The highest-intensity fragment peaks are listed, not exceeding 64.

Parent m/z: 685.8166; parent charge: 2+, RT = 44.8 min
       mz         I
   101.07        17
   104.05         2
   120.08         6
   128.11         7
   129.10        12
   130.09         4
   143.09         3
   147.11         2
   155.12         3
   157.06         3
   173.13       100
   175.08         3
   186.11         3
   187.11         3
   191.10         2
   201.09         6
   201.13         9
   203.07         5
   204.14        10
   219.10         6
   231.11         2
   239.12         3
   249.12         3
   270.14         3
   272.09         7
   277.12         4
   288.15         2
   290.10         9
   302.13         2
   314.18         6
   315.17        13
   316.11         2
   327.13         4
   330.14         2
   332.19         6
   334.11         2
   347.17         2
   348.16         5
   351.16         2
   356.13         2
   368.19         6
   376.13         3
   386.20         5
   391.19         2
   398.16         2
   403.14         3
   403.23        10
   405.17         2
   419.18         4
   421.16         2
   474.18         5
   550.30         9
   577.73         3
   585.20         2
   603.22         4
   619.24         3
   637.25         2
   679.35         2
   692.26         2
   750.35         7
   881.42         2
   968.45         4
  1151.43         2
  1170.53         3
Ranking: {"TVSDSMAEFAQGK": "99%"}
PTMs: none
Precursor mass error: +0.2 ppm
Explained intensity: 71%
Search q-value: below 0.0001
Source protein: ABC-type transporter, periplasmic component (Cgl2461, Q8NMV3)
Location: 259-271
Protein's organism: Corynebacterium glutamicum
Measured neutral mass: 1369.619 Da
Order not shown by the fragments: T1-V2, S3-D4, M6-A7
Peak annotations: 101.07 [imm Q], 104.05 [imm M], 120.08 [imm F], 129.10 [y1-H2O], 130.09 [y1-NH3], 147.11 [y1], 173.13 [a2], 187.11 [y2-NH3], 201.09 [internal AE], 201.13 [b2], 203.07 [internal SD], 204.14 [y2], 249.12 [internal EF-CO], 270.14 [b3-H2O], 277.12 [internal EF], 290.10 [internal SDS], 314.18 [y3-H2O], 315.17 [y3-NH3], 332.19 [y3], 334.11 [internal DSM], 347.17 [internal FAQ], 348.16 [internal AEF], 386.20 [y4-NH3], 403.23 [y4], 550.30 [y5], 679.35 [y6], 881.42 [y8], 968.45 [y9], 1170.53 [y11]

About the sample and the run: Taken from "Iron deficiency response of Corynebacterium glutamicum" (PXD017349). Species of origin: Corynebacterium glutamicum ATCC 13032. Conditions of this sample: strain: ATCC 13032; genotype: wild type; material: cells; medium: glucose minimal medium; time: late exponential phase; treatment: regular iron; dose: 36 µM iron. Cleaved with trypsin. Tandem mass spectra were obtained on TripleTOF 6600.